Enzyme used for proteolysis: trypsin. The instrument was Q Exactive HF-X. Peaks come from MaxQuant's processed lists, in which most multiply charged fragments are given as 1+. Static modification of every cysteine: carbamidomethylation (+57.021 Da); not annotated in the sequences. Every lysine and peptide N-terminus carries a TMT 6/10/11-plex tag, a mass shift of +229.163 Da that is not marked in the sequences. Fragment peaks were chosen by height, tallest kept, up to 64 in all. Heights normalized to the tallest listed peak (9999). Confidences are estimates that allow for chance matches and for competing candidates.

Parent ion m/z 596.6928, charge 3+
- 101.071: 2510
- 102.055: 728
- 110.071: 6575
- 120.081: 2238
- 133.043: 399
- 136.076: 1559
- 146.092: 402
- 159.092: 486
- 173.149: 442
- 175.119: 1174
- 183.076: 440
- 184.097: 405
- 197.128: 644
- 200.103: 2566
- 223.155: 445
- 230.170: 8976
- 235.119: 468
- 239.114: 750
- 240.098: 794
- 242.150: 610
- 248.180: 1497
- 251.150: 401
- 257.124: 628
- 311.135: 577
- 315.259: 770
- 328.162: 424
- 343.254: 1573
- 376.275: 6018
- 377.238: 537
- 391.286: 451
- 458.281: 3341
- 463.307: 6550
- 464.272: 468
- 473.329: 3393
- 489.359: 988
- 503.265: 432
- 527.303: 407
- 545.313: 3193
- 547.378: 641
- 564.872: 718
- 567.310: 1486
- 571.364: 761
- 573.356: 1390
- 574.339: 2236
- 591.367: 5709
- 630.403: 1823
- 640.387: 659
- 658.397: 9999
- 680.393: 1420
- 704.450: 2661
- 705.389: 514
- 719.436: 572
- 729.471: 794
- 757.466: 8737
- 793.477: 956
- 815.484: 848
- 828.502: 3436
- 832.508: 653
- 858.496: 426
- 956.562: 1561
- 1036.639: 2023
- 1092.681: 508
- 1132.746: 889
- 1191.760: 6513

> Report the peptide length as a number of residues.
It contains 12 residues.

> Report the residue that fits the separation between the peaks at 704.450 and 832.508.
Here the gap is 128.058, a match for glutamine (Q) with its residue mass of 128.059.

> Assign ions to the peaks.
y1 +K (376.275); y2 +S (463.307); y3 +Q (591.367); y4 +L (704.450); y5 +Q (832.508); b1 +L (343.254); b2 +D (458.281); b3 +S (545.313); b4 +L (658.397); b5 +V (757.466); b6 +A (828.502); b7 +Q (956.562); y2-H2O++ (223.155); y3-H2O (573.356); y3-NH3 (574.339); y5-NH3 (815.484); b3-H2O (527.303); b4-H2O (640.387); a1 (315.259); a4 (630.403); a5 (729.471); int(AQ) (200.103); int(QL) (242.150); int(QQ) (257.124); int(AQQ) (328.162); imm Q (101.071); cleaved tag (230.170)

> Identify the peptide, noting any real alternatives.
LDSLVAQQLQSK [0.99]

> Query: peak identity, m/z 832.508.
What appears at m/z 832.508 is y5, namely the last 5 residues (QLQSK), charge 1+.

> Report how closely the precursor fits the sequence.
The m/z should be 596.6926 in theory, so the error is +0.4 ppm.

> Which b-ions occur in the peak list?
b1, b2, b3, b4, b5, b6 and b7.

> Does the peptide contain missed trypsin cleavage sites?
There are none.